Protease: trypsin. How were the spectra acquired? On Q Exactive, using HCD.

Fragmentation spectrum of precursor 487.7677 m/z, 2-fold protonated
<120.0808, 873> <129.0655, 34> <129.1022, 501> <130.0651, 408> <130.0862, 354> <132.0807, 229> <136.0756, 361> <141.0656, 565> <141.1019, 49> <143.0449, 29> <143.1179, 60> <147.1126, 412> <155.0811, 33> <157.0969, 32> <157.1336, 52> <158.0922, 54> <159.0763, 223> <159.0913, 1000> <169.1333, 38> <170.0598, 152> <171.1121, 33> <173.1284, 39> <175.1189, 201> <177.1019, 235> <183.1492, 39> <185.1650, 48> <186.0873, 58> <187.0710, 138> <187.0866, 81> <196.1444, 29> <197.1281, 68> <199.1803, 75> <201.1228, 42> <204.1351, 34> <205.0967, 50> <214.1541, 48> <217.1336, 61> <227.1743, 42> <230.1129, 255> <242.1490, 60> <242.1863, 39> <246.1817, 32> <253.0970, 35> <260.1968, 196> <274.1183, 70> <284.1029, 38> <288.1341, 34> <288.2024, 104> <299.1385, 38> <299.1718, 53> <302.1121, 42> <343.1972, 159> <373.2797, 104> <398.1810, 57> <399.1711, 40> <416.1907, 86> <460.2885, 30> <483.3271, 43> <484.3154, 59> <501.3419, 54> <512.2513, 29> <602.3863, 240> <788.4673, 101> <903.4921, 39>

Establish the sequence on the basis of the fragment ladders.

Precursor neutral mass is 973.521 Da (m/z 487.7677, charge state 2+).

y series, C-terminal end first, starting from the mass of water plus a proton (19.018):
y1 147.1126: +128.0948 = K
y2 260.1968: +113.0842 = L/I
y3 373.2797: +113.0829 = L/I
y4 501.3419: +128.0622 = Q
y5 602.3863: +101.0444 = T
y6 788.4673: +186.0810 = W
y7 903.4921: +115.0248 = D
Beyond the last y ion, up to the whole peptide (MH+): 71.04 = A

matched_peptide = ADWTQILK; calculated_mass = 973.523 Da. The mass differences alone cannot distinguish L from I.

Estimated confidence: confident
Peak labels:
* 129.10 = y1-18
* 130.09 = y1-17
* 147.11 = y1
* 159.08 = a2
* 159.09 = imm W
* 187.07 = b2
* 242.19 = y2-18
* 260.20 = y2
* 343.20 = TQI internal
* 373.28 = y3
* 398.18 = WTQ-18 internal
* 416.19 = WTQ internal
* 483.33 = y4-18
* 484.32 = y4-17
* 501.34 = y4
* 602.39 = y5
* 788.47 = y6
* 903.49 = y7